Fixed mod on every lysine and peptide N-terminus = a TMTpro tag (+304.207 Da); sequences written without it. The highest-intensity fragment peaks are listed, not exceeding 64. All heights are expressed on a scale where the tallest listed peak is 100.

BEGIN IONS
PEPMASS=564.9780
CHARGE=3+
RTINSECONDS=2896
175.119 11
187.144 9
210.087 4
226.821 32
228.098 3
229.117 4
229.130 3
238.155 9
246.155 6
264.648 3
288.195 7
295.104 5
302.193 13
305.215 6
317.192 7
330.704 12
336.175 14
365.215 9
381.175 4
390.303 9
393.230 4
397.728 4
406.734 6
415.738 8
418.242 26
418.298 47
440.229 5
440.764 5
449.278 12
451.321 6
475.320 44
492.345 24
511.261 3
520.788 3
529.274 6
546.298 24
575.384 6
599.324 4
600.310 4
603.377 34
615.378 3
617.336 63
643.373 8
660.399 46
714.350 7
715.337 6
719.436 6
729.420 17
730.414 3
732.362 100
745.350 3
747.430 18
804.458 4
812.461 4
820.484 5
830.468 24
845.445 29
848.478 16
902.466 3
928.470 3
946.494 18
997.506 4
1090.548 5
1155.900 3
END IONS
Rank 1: LGQGSTLDAQTAAR
Match probability: 99%
Elemental formula: C64[13C]7H122N20[15N]2O25
Theoretical neutral mass: 1691.9127 Da
Error: -0.3 ppm
Matched intensity: 73%
Bonds covered: 13 of 13
Fragment assignments:
175.119	y1
229.117	int(LD)
229.130	y2-17
246.155	y2
264.648	y5-18^2
305.215	whole tag
317.192	y3
390.303	a1
418.242	y4
418.298	b1
475.320	b2
529.274	y5-17
546.298	y5
575.384	a3
599.324	y6-18
600.310	y6-17
603.377	b3
617.336	y6
643.373	b4-17
660.399	b4
714.350	y7-18
715.337	y7-17
719.436	a5
729.420	b5-18
732.362	y7
747.430	b5
820.484	a6
830.468	b6-18
845.445	y8
848.478	b6
946.494	y9
1090.548	y11

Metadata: Digestion: trypsin. Note that the instrument was Orbitrap Fusion Lumos.